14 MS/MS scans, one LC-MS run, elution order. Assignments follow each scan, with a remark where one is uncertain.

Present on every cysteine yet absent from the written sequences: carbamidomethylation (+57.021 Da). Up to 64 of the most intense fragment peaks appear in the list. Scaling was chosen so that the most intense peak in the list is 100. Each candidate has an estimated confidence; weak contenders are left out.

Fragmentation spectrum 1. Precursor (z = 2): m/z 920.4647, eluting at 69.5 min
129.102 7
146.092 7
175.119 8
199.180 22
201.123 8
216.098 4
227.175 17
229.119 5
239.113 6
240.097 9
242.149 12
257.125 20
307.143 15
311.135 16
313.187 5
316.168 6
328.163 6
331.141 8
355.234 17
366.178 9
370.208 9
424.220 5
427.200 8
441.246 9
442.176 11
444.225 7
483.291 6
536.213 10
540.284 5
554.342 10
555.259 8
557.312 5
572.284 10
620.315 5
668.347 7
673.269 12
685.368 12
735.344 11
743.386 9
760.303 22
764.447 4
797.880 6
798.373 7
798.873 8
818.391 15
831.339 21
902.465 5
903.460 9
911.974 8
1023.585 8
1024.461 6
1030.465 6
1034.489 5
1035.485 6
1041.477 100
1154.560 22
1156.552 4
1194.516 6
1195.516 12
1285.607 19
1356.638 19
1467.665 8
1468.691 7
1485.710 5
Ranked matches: {"ILQQAMLPIASHNDCK isolated at M+1": 0.99}
Peak identities:
  307.143 y2 +CK
  536.213 y4 +ND
  673.269 y5 +H
  760.303 y6 +S
  831.339 y7 +A
  1041.477 y9 +PI
  1154.560 y10 +L
  1285.607 y11 +M
  1356.638 y12 +A
  227.175 b2 +IL
  355.234 b3 +Q
  483.291 b4 +Q
  685.368 b6 +AM
  129.102 y1-H2O
  1467.665 y13-NH3
  797.880 y14-H2O^2
  798.373 y14-NH3^2
  668.347 b6-NH3
  199.180 a2
  242.149 int(LQ)
  257.125 int(QQ)
  316.168 int(AML)
  328.163 int(QQA)
  331.141 int(QAM)
  370.208 int(LQQ)
  441.246 int(LQQA)
  444.225 int(QAML)
  620.315 int(PIASHN)
  798.873 y14-NH3^2+i

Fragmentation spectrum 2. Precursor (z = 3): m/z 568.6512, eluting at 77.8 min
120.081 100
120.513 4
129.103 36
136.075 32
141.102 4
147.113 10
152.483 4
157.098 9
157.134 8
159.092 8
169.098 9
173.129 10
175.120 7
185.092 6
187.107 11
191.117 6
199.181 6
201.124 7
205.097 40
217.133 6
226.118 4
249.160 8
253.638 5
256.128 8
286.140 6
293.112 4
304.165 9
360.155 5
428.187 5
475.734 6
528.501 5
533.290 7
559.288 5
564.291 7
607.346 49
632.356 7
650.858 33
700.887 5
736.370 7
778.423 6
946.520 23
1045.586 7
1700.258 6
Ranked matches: {"FGVVSPAVSNIVEKEK isolated at M+1": 0.99}
Peak identities:
  147.113 y1 +K
  533.290 y4 +EKE
  632.356 y5 +V
  946.520 y8 +SNI
  1045.586 y9 +V
  607.346 y11^2 +PA
  650.858 y12^2 +S
  778.423 y15^2 +GVV
  205.097 b2 +FG
  304.165 b3 +V
  129.103 y1-H2O
  141.102 int(PA-CO)
  157.098 int(GV)
  169.098 int(PA)
  185.092 int(SP)
  187.107 int(VS)
  256.128 int(SPA)
  120.081 imm F

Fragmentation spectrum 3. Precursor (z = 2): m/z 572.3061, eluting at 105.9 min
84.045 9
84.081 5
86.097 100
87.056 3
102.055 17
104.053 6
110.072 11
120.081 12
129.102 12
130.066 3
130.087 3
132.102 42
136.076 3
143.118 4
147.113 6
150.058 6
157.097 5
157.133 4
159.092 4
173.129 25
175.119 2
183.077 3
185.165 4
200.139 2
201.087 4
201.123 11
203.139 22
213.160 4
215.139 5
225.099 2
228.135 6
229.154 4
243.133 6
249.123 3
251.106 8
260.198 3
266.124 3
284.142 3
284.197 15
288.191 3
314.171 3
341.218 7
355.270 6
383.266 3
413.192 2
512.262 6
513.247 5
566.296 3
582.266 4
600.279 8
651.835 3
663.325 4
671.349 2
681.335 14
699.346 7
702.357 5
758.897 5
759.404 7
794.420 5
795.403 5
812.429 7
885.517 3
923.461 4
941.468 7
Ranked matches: {"EFVHSVIEAL": 0.99}
Peak identities:
  132.102 y1 +L
  203.139 y2 +A
  513.247 b4
  600.279 b5 +S
  699.346 b6 +V
  812.429 b7 +I
  941.468 b8 +E
  314.171 y3-H2O
  582.266 b5-H2O
  681.335 b6-H2O
  794.420 b7-H2O
  923.461 b8-H2O
  102.055 a1
  249.123 a2
  671.349 a6
  183.077 int(EA-H2O)
  185.165 int(VI-CO)
  201.087 int(EA)
  213.160 int(VI)
  215.139 int(IE-CO)
  225.099 int(HS)
  243.133 int(IE)
  84.045 imm E-H2O
  86.097 imm L/I
  110.072 imm H
  120.081 imm F

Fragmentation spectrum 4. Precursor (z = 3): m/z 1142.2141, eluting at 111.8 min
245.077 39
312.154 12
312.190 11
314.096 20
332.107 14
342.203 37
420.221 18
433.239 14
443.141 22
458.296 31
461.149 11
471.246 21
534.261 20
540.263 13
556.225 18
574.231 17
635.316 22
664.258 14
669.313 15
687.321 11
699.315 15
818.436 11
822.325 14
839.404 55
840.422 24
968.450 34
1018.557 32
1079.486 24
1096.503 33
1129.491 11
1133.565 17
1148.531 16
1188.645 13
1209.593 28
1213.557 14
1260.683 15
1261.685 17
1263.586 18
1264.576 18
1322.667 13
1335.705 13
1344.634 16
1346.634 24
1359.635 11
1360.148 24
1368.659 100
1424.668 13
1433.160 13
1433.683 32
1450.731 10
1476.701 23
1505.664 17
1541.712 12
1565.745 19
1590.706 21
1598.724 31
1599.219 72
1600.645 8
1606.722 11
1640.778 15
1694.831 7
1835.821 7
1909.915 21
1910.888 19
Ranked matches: {"LIDESEPLTEEEQSEKDQLLQEGFTNWSK isolated at M+2": 0.99}
Peak identities:
  420.221 y3 +WSK
  534.261 y4 +N
  635.316 y5 +T
  839.404 y7 +GF
  968.450 y8 +E
  1096.503 y9 +Q
  1209.593 y10 +L
  1322.667 y11 +L
  1450.731 y12 +Q
  1565.745 y13 +D
  1909.915 y16 +SEK
  1148.531 y19^2 +EEQ
  1263.586 y21^2 +TE
  1368.659 y23^2 +PL
  1433.160 y24^2 +E
  1476.701 y25^2 +S
  1598.724 y27^2 +DE
  342.203 b3 +LID
  471.246 b4 +E
  687.321 b6 +SE
  1079.486 y9-NH3
  1433.683 y12-NH3
  1359.635 y23-H2O^2
  1360.148 y23-NH3^2
  1424.668 y24-NH3^2
  540.263 b5-H2O
  669.313 b6-H2O
  245.077 int(DE)
  312.190 int(PLT)
  314.096 int(DES-H2O)
  332.107 int(DES)
  461.149 int(DESE)
  699.315 int(PLTEEE)
  1599.219 y27^2+i

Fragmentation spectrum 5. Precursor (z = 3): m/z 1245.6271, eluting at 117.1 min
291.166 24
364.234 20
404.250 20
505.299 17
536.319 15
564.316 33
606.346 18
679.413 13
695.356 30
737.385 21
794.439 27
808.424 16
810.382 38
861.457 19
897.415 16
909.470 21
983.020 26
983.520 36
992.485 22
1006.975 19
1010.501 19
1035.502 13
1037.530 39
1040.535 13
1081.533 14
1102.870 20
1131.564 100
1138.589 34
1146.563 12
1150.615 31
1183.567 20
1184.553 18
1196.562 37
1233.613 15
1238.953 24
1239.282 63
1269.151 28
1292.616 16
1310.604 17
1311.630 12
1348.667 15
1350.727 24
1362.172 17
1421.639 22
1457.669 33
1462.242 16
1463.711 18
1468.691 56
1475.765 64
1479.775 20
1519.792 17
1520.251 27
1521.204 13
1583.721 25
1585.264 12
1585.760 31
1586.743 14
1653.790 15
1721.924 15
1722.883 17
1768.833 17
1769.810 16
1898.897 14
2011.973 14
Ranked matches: {"IALEHMDSIADNFPVDKDNKESLIQTAMTTLGSK isolated at M+2": 0.99}
Peak identities:
  291.166 y3 +GSK
  404.250 y4 +L
  505.299 y5 +T
  606.346 y6 +T
  737.385 y7 +M
  808.424 y8 +A
  909.470 y9 +T
  1037.530 y10 +Q
  1150.615 y11 +I
  1350.727 y13 +SL
  1479.775 y14 +E
  1721.924 y16 +NK
  861.457 y16^2
  983.020 y18^2 +KD
  1040.535 y19^2 +D
  1138.589 y21^2 +PV
  1269.151 y23^2 +NF
  1362.172 y25^2 +AD
  1462.242 y27^2 +SI
  1585.264 y29^2 +MD
  564.316 b5
  695.356 b6 +M
  810.382 b7 +D
  897.415 b8 +S
  1010.501 b9 +I
  1081.533 b10 +A
  1196.562 b11 +D
  1310.604 b12 +N
  1457.669 b13 +F
  1653.790 b15 +PV
  1768.833 b16 +D
  1348.667 b24^2
  992.485 b9-H2O
  536.319 a5
  1238.953 precursor-H2O^3
  1239.282 precursor-NH3^3
  983.520 y18^2+i
  1585.760 y29^2+i

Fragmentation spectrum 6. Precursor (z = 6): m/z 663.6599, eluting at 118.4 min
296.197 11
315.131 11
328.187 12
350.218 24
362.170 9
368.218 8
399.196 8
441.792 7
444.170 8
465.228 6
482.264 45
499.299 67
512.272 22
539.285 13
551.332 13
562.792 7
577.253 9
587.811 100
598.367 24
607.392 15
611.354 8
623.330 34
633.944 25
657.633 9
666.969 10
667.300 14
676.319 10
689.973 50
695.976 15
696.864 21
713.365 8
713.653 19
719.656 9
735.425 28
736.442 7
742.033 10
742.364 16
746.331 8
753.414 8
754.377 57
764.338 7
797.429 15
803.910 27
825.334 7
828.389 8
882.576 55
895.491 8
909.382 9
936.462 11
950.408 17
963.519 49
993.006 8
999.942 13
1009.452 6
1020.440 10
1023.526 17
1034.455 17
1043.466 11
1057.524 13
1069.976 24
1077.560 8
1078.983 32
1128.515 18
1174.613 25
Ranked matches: {"IHVTFDDGDKVSHDMSDVSAVLVDFAPNPMHVPVGAR isolated at M+2": 0.99}
Peak identities:
  499.299 y5
  598.367 y6 +V
  735.425 y7 +H
  368.218 y7^2
  963.519 y9 +PM
  482.264 y9^2
  1077.560 y10 +N
  539.285 y10^2
  1174.613 y11 +P
  587.811 y11^2
  623.330 y12^2 +A
  696.864 y13^2 +F
  754.377 y14^2 +D
  803.910 y15^2 +V
  350.218 b3 +IHV
  713.365 b6 +TFD
  828.389 b7 +D
  950.408 b17^2
  633.944 b17^3
  999.942 b18^2 +V
  666.969 b18^3
  1043.466 b19^2 +S
  695.976 b19^3
  1078.983 b20^2 +A
  719.656 b20^3
  1034.455 b19-H2O^2
  1069.976 b20-H2O^2
  296.197 int(VPV)
  328.187 int(LVD)
  362.170 int(VDF)
  465.228 int(PMHV)
  577.253 int(PNPMH)
  676.319 int(PNPMHV)
  667.300 b18^3+i

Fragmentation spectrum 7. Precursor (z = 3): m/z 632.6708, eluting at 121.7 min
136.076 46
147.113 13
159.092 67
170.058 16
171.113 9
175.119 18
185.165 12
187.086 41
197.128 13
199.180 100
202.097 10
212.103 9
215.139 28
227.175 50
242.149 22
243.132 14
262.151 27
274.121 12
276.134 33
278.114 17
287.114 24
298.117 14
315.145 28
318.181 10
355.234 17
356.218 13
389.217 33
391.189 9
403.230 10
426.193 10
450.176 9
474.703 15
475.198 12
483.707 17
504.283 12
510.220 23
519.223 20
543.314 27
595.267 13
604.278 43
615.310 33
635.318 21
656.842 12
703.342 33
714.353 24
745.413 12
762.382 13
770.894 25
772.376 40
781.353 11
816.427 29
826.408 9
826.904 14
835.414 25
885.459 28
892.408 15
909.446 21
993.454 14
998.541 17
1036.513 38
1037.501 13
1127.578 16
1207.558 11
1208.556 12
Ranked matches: {"LLEIDNAELLHMLESR": 0.99}
Peak identities:
  175.119 y1 +R
  262.151 y2 +S
  391.189 y3 +E
  504.283 y4 +L
  635.318 y5 +M
  772.376 y6 +H
  885.459 y7 +L
  998.541 y8 +L
  1127.578 y9 +E
  656.842 y11^2 +NA
  714.353 y12^2 +D
  770.894 y13^2 +I
  835.414 y14^2 +E
  227.175 b2 +LL
  356.218 b3 +E
  762.382 y13-NH3^2
  826.408 y14-H2O^2
  826.904 y14-NH3^2
  199.180 a2

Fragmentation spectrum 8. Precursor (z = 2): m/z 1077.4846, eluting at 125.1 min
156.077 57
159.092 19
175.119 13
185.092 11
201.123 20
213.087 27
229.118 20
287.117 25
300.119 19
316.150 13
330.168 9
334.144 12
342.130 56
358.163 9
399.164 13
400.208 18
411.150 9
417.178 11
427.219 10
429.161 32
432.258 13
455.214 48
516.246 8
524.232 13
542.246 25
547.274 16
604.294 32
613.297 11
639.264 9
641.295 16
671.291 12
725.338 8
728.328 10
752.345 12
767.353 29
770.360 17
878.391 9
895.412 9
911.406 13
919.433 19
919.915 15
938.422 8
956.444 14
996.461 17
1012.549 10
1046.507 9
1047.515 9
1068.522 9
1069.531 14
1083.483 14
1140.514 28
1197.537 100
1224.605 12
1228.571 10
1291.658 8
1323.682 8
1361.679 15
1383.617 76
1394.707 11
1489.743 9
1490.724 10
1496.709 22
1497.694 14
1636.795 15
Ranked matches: {"VESPDELWGGSTQYGFLMH isolated at M+1": 0.99}
Peak identities:
  156.077 y1 +H
  287.117 y2 +M
  400.208 y3 +L
  547.274 y4 +F
  604.294 y5 +G
  767.353 y6 +Y
  895.412 y7 +Q
  996.461 y8 +T
  1083.483 y9 +S
  542.246 y9^2
  1140.514 y10 +G
  1197.537 y11 +G
  1383.617 y12 +W
  1496.709 y13 +L
  229.118 b2 +VE
  316.150 b3 +S
  770.360 b7
  956.444 b8 +W
  878.391 y7-NH3
  639.264 b6-H2O
  752.345 b7-H2O
  938.422 b8-H2O
  201.123 a2
  185.092 int(SP)
  213.087 int(PD)
  300.119 int(SPD)
  342.130 int(PDE)
  358.163 int(DEL)
  429.161 int(ESPD)
  455.214 int(PDEL)
  641.295 int(PDELW)
  159.092 imm W

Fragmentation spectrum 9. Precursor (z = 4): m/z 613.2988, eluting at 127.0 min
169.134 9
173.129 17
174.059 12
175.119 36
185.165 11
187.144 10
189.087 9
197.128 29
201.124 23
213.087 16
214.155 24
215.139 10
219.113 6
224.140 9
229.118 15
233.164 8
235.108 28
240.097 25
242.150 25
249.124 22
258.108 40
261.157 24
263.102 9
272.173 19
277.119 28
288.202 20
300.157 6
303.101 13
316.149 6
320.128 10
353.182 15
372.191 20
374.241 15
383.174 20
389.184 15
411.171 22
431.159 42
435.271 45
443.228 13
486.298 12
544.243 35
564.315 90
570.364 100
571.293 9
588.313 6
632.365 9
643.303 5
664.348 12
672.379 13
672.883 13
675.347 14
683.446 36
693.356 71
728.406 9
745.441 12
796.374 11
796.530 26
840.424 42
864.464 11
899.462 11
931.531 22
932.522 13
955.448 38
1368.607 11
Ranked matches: {"QLFAQFDKDGSGSLDFEEFLR isolated at M+1": 0.90}
Peak identities:
  175.119 y1 +R
  288.202 y2 +L
  435.271 y3 +F
  564.315 y4 +E
  693.356 y5 +E
  840.424 y6 +F
  955.448 y7 +D
  242.150 b2 +QL
  588.313 b5 +FAQ
  675.347 y5-H2O
  224.140 b2-H2O
  372.191 b3-NH3
  443.228 b4-NH3
  571.293 b5-NH3
  796.374 b15-H2O^2
  214.155 a2
  316.149 int(SLD)

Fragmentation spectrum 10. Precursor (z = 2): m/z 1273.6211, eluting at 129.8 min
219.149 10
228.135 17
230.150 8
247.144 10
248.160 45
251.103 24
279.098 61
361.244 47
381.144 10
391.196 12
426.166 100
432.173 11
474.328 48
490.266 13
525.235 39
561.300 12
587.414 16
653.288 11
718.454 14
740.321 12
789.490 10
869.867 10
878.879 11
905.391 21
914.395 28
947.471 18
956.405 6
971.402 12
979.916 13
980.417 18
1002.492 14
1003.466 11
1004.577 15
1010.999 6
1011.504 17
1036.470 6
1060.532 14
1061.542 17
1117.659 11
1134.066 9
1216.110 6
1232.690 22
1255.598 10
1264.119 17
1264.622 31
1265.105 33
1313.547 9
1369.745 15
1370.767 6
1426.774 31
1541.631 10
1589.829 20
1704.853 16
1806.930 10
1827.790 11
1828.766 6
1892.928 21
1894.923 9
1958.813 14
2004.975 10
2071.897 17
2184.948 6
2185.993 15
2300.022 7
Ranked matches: {"DYFVQSTDYGHDLNTAMILLTK isolated at M+1": 0.99}
Peak identities:
  248.160 y2 +TK
  361.244 y3 +L
  474.328 y4 +L
  587.414 y5 +I
  718.454 y6 +M
  789.490 y7 +A
  1004.577 y9 +NT
  1117.659 y10 +L
  1232.690 y11 +D
  1369.745 y12 +H
  1426.774 y13 +G
  1589.829 y14 +Y
  1704.853 y15 +D
  1892.928 y17 +ST
  1010.999 y18^2 +Q
  1060.532 y19^2 +V
  1134.066 y20^2 +F
  279.098 b2 +DY
  426.166 b3 +F
  525.235 b4 +V
  653.288 b5 +Q
  740.321 b6 +S
  956.405 b8 +TD
  1313.547 b11 +YGH
  1541.631 b13 +DL
  878.879 b15^2 +NT
  1827.790 b16 +A
  914.395 b16^2
  1958.813 b17 +M
  979.916 b17^2
  2071.897 b18 +I
  1036.470 b18^2
  2184.948 b19 +L
  230.150 y2-H2O
  1002.492 y18-NH3^2
  869.867 b15-H2O^2
  905.391 b16-H2O^2
  971.402 b17-NH3^2
  251.103 a2
  1264.119 precursor-H2O^2
  1264.622 precursor-NH3^2
  219.149 int(FV-CO)
  228.135 int(VQ)
  247.144 int(FV)
  432.173 int(QSTD)
  980.417 b17^2+i
  1011.504 y18^2+i

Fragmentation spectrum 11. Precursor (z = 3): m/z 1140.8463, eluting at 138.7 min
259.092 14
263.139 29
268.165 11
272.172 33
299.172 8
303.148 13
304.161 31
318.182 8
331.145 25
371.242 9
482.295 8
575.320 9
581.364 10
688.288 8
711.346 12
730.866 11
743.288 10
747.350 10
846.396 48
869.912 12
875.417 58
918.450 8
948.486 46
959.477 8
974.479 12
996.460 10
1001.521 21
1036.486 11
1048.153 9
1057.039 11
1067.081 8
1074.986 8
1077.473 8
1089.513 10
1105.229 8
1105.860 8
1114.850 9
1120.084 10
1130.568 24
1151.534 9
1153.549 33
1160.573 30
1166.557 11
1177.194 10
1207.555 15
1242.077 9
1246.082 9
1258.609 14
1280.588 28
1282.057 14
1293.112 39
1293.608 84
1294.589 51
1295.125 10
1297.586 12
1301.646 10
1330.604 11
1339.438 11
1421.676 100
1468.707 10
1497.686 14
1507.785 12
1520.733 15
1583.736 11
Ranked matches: {"SQLDSNDVFLFDTGCHCYVWVGAGASIDER isolated at M+2": 0.55}
Peak identities:
  304.161 y2 +ER
  747.350 y7
  875.417 y9 +GA
  974.479 y10 +V
  1160.573 y11 +W
  1280.588 y22^2
  743.288 b7-NH3

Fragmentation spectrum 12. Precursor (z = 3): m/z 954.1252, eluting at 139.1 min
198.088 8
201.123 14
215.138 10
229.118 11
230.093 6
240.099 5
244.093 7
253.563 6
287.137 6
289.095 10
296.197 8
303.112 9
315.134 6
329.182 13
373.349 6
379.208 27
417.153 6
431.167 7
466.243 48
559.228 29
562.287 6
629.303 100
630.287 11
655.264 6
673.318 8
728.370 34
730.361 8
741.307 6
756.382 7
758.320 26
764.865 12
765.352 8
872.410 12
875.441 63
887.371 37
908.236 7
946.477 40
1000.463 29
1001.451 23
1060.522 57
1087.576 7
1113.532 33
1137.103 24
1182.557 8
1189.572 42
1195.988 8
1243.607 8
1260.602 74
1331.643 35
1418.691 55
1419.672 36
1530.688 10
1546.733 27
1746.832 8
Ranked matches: {"AACQQAGAELISIQSAAENAFVYSGFR isolated at M+1": 0.95}
Peak identities:
  379.208 y3 +GFR
  466.243 y4 +S
  629.303 y5 +Y
  728.370 y6 +V
  875.441 y7 +F
  946.477 y8 +A
  1060.522 y9 +N
  1189.572 y10 +E
  1260.602 y11 +A
  1331.643 y12 +A
  1418.691 y13 +S
  1546.733 y14 +Q
  1746.832 y16 +SI
  303.112 b3 +AAC
  431.167 b4 +Q
  559.228 b5 +Q
  758.320 b8 +AGA
  887.371 b9 +E
  1000.463 b10 +L
  1113.532 b11 +I
  764.865 y14-H2O^2
  765.352 y14-NH3^2
  741.307 b8-NH3
  1182.557 b12-H2O
  201.123 int(IS)
  244.093 int(EN)
  287.137 int(QSA)
  289.095 int(CQ)
  329.182 int(SIQ)
  417.153 int(CQQ)

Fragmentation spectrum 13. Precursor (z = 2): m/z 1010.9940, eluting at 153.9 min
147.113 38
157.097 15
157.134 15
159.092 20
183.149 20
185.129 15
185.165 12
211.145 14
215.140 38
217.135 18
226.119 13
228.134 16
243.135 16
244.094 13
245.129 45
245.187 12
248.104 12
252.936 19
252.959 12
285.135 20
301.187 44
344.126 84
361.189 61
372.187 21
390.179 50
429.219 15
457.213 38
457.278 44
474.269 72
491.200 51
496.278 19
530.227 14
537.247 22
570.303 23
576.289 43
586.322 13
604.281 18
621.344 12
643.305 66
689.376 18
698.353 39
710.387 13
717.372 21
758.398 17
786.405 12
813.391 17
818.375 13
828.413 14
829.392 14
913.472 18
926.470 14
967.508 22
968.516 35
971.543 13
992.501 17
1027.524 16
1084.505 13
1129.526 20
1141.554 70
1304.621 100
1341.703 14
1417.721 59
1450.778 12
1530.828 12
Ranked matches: {"FPMDLLYNTLDAMSYVK": 0.99}
Peak identities:
  147.113 y1 +K
  496.278 y4 +SYV
  698.353 y6 +AM
  813.391 y7 +D
  926.470 y8 +L
  1027.524 y9 +T
  1141.554 y10 +N
  1304.621 y11 +Y
  1417.721 y12 +L
  245.129 b2 +FP
  491.200 b4 +MD
  604.281 b5 +L
  717.372 b6 +L
  217.135 a2
  576.289 a5
  689.376 a6
  344.126 int(PMD)
  457.213 int(PMDL)

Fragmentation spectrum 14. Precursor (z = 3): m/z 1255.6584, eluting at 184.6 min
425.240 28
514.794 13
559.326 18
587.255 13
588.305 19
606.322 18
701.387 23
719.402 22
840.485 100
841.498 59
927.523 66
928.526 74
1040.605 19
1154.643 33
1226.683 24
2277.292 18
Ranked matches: {"SLLEYLPVGEMVEEMQDLLTFVANLSPAIQNVAK isolated at M+3": 0.60}
Peak identities:
  559.326 y5
  840.485 y8 +PAI
  927.523 y9 +S
  1040.605 y10 +L
  1154.643 y11 +N
  606.322 b5
  719.402 b6 +L
  425.240 b4-H2O
  588.305 b5-H2O
  701.387 b6-H2O
  928.526 y9+i

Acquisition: The analysed material came from Nematostella vectensis. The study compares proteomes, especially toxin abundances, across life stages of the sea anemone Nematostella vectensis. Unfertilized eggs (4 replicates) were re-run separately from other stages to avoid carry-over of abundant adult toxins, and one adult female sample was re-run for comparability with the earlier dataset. Proteolytic enzyme: trypsin. Instrument and fragmentation method: Q Exactive, HCD.